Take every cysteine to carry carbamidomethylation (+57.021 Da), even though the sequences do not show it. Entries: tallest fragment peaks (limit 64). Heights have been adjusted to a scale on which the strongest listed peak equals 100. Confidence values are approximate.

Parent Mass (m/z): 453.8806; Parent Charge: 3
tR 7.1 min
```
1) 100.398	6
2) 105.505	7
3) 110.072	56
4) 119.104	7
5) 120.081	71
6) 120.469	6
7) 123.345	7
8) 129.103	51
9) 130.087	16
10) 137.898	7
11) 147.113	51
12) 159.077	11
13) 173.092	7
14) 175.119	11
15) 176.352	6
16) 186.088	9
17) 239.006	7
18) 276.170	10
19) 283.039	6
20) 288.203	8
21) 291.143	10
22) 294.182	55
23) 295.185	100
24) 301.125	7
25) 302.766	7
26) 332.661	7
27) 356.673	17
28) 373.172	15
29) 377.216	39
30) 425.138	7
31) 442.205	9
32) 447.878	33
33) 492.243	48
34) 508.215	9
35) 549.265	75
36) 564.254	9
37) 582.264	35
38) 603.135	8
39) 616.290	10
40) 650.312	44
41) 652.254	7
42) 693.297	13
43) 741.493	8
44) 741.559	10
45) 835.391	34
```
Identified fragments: immonium H 110.07; int GT 159.08; y1+ 175.12; b2+ 186.09; y2+ 276.17; y3+ 377.22; precursor-H2O+++ 447.88; y4+ 492.24; b5-NH3+ 508.22; y5+ 549.27; b6-H2O+ 564.25; b6+ 582.26; y12++ 616.29; y6+ 650.31; b7-NH3+ 693.30; y8+ 835.39
Proposed sequence: QGTTHGQTGDTTR
Confidence: near certain, 99%
Monoisotopic mass: 1358.6175 Da; Mass error: +1.8 ppm; Matched intensity: 46%; Cleavages seen: 10 of 12; Protein: Filaggrin-2 (FLG2, Q5D862); Species: Homo sapiens; Neutral mass: 1358.620 Da

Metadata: In terms of species, the sample is from Homo sapiens. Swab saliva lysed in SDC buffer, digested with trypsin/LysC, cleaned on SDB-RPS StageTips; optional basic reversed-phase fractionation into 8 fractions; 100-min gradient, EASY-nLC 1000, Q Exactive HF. Sample details: material: saliva; clinical group: healthy. Digestion of the proteins employed trypsin. Fragmentation by HCD.